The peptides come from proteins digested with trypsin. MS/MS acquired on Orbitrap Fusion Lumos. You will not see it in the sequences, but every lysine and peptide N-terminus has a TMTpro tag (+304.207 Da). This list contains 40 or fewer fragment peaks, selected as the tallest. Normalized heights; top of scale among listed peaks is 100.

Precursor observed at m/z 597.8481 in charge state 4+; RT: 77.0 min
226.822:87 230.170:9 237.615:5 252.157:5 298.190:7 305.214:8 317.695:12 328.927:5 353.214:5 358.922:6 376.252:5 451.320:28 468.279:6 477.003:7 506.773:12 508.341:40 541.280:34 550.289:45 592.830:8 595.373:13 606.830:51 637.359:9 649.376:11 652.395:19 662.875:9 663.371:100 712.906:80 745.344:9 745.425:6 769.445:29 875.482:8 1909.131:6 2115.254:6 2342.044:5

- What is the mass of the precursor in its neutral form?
  The calculation (m/z − 1.00728) × 4 returns 2387.363 Da.

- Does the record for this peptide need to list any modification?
  Yes, modified as follows: deamidation on N4.

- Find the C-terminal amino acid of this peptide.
  The residue is lysine (K).

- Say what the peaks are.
  451.320 [y1 +K] | 508.341 [y2 +G] | 595.373 [y3 +S] | 298.190 [y3++] | 652.395 [y4 +G] | 376.252 [b1 +A] | 875.482 [b6] | 506.773 [b7++ +H] | 550.289 [b8++ +S] | 606.830 [b9++ +L] | 663.371 [b10++ +L] | 712.906 [b11++ +V] | 769.445 [b12++ +L] | 317.695 [y4-H2O++] | 353.214 [y5-H2O++] | 541.280 [b8-H2O++] | 305.214 [cleaved tag]

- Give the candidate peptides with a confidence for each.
  AVVN(deam)GEHSLLVLAGAGSGK
Certainty: high, 95%
Competing matches: none in contention

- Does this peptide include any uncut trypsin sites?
  None.

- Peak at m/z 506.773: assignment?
  m/z 506.773 is assigned as b7++, that is, the first 7 residues (AVVNGEH), charge 2+.

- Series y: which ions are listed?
  y1, y2, y3 and y4.

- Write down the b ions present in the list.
  b1, b6, b7, b8, b9, b10, b11 and b12.